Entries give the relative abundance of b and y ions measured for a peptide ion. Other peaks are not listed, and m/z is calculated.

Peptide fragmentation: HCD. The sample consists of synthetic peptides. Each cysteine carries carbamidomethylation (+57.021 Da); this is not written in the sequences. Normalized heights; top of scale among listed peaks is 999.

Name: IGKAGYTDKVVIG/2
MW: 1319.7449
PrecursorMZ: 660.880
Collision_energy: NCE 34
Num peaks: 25
171.113 125 b2
189.123 659 y2
288.192 77 y3
299.208 326 b3
370.245 741 b4
403.706 16 b8^2
427.266 165 b5
467.753 364 b9^2
515.355 23 y5
517.287 999 b10^2
566.822 714 b11^2
575.827 93 y11^2
590.330 269 b6
604.338 97 y12^2
623.364 114 b12^2
630.382 28 y6
691.377 136 b7
731.430 62 y7
806.404 362 b8
934.499 397 b9
951.515 102 y9
1022.552 82 y10
1033.568 352 b10
1132.636 346 b11
1207.668 21 y12

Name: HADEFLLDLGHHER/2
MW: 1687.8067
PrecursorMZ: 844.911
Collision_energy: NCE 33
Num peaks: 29
175.119 282 y1
209.103 999 b2
304.162 143 y2
324.130 293 b3
441.220 182 y3
453.173 387 b4
545.294 22 y9^2
578.279 99 y4
600.241 319 b5
635.301 302 y5
683.349 47 y11^2
713.325 273 b6
740.863 72 y12^2
748.385 887 y6
776.381 129 y13^2
826.409 151 b7
863.412 475 y7
941.436 245 b8
976.496 482 y8
1054.520 50 b9
1089.580 375 y9
1111.542 49 b10
1236.648 303 y10
1248.601 35 b11
1365.691 291 y11
1385.660 29 b12
1480.718 531 y12
1514.702 39 b13
1551.755 294 y13

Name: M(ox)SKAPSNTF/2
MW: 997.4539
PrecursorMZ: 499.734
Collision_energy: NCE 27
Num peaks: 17
166.086 963 y1
235.075 122 b2
266.133 26 b5^2
267.134 785 y2
309.649 46 b6^2
363.170 182 b3
366.671 247 b7^2
417.195 668 b8^2
434.207 405 b4
531.260 49 b5
565.262 177 y5
618.292 335 b6
636.299 66 y6
732.334 999 b7
764.394 138 y7
833.382 546 b8
851.426 114 y8

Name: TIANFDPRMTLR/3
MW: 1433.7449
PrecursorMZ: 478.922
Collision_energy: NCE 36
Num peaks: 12
175.119 121 y1
215.139 60 b2
286.176 6 b3
288.203 4 y2
338.700 5 y5^2
387.226 999 y6^2
389.251 7 y3
520.291 53 y4
575.295 16 y9^2
610.814 152 y10^2
667.356 8 y11^2
773.445 6 y6

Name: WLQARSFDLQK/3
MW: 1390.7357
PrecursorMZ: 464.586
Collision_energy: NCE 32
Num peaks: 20
147.113 639 y1
275.171 155 y2
300.171 86 b2
388.255 303 y3
428.229 7 b3
445.238 11 b7^2
447.246 32 y7^2
482.764 200 y8^2
503.282 58 y4
546.793 643 y9^2
559.293 22 b9^2
603.336 999 y10^2
650.351 21 y5
737.383 35 y6
889.468 6 b7
893.484 10 y7
964.521 51 y8
1004.495 43 b8
1092.580 11 y9
1117.579 11 b9

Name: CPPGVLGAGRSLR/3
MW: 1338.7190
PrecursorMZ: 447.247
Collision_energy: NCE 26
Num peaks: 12
175.119 50 y1
258.091 27 b2
288.203 38 y2
355.143 17 b3
358.712 36 y7^2
415.254 67 y8^2
464.788 32 y9^2
493.299 133 y10^2
526.769 20 b11^2
541.825 999 y11^2
583.311 11 b12^2
590.352 63 y12^2

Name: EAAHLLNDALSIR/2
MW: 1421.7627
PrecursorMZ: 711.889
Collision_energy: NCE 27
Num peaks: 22
175.119 117 y1
201.087 54 b2
272.124 25 b3
375.235 93 y3
409.183 408 b4
488.319 50 y4
522.267 519 b5
559.356 307 y5
576.330 849 y10^2
611.849 311 y11^2
635.351 200 b6
647.367 110 y12^2
674.383 120 y6
749.394 62 b7
788.426 498 y7
864.421 138 b8
901.510 999 y8
935.458 50 b9
1014.594 707 y9
1048.542 66 b10
1135.574 26 b11
1151.653 96 y10

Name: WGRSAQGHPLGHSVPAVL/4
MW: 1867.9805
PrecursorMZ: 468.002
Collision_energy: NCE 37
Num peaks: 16
132.102 999 y1
244.108 41 b2
428.883 337 b12^3
440.712 561 b8^2
457.894 227 b13^3
489.239 52 b9^2
545.781 207 b10^2
558.278 65 b5
574.291 395 b11^2
642.821 504 b12^2
686.337 625 b6
735.871 117 b14^2
743.358 245 b7
880.417 846 b8
1090.554 136 b10
1147.576 159 b11

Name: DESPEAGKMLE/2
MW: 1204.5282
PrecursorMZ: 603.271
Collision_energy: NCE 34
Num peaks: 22
148.060 539 y1
245.077 999 b2
261.145 165 y2
332.109 176 b3
389.194 10 y7^2
392.185 31 y3
437.721 915 y8^2
473.203 39 b9^2
481.237 89 y9^2
520.280 67 y4
529.745 13 b10^2
545.758 26 y10^2
558.204 13 b5
577.301 189 y5
629.241 24 b6
648.339 294 y6
686.263 16 b7
777.381 147 y7
874.434 287 y8
945.398 69 b9
961.466 62 y9
1058.482 21 b10

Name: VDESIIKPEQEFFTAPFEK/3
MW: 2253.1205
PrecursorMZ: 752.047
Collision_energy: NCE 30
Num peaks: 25
147.113 213 y1
215.103 999 b2
276.155 120 y2
344.145 370 b3
420.219 88 y7^2
431.177 231 b4
520.277 983 y4
544.261 227 b5
558.274 125 y9^2
591.314 381 y5
634.822 94 b11^2
692.361 772 y6
735.351 538 y12^2
799.398 608 y13^2
839.430 779 y7
855.940 615 y14^2
912.483 289 y15^2
955.999 395 y16^2
986.498 432 y8
1011.536 140 b9
1020.520 320 y17^2
1078.033 392 y18^2
1115.541 208 y9
1268.637 259 b11
1469.695 591 y12

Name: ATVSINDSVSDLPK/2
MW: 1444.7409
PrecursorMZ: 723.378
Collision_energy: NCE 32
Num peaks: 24
147.113 59 y1
173.092 343 b2
244.166 618 y2
272.160 49 b3
357.250 223 y3
359.193 210 b4
373.208 8 y7^2
472.277 96 y4
487.743 11 y9^2
544.285 27 y10^2
559.309 281 y5
586.320 9 b6
587.801 8 y11^2
637.335 11 y12^2
658.377 107 y6
701.346 7 b7
745.409 282 y7
788.378 5 b8
860.436 288 y8
974.479 999 y9
1087.563 318 y10
1089.506 4 b11
1174.595 747 y11
1273.663 115 y12

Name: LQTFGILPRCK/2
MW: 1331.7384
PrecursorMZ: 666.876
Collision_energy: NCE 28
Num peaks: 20
147.113 476 y1
242.150 791 b2
307.143 37 y2
343.198 296 b3
422.247 14 y7^2
463.245 36 y3
490.266 32 b4
495.781 94 y8^2
546.305 493 y9^2
547.287 66 b5
560.297 746 y4
610.334 200 y10^2
660.372 70 b6
673.381 585 y5
773.456 48 b7
786.465 161 y6
843.487 686 y7
990.555 494 y8
1026.609 31 b9
1091.603 999 y9

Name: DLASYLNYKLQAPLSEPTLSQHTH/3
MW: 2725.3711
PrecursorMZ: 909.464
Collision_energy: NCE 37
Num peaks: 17
156.077 999 y1
229.118 956 b2
257.124 334 y2
300.155 410 b3
387.187 141 b4
394.183 353 y3
460.733 275 y8^2
522.242 128 y4
550.251 82 b5
609.274 405 y5
663.335 119 b6
722.358 161 y6
823.406 182 y7
920.458 997 y8
940.441 129 b8
1136.533 308 y10
1346.670 207 y12

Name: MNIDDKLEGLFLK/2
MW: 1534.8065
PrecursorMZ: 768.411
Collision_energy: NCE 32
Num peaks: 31
147.113 335 y1
246.091 999 b2
260.197 304 y2
359.175 105 b3
407.265 222 y3
474.202 78 b4
474.300 32 y8^2
508.740 18 b9^2
520.349 38 y4
531.813 77 y9^2
565.282 34 b10^2
577.371 241 y5
589.229 62 b5
589.327 82 y10^2
638.816 8 b11^2
645.869 231 y11^2
702.890 206 y12^2
706.413 231 y6
717.324 46 b6
819.497 289 y7
830.408 97 b7
947.592 153 y8
959.450 61 b8
1016.472 50 b9
1062.619 164 y9
1129.556 115 b10
1177.646 394 y10
1276.624 80 b11
1290.730 145 y11
1389.708 31 b12
1404.773 39 y12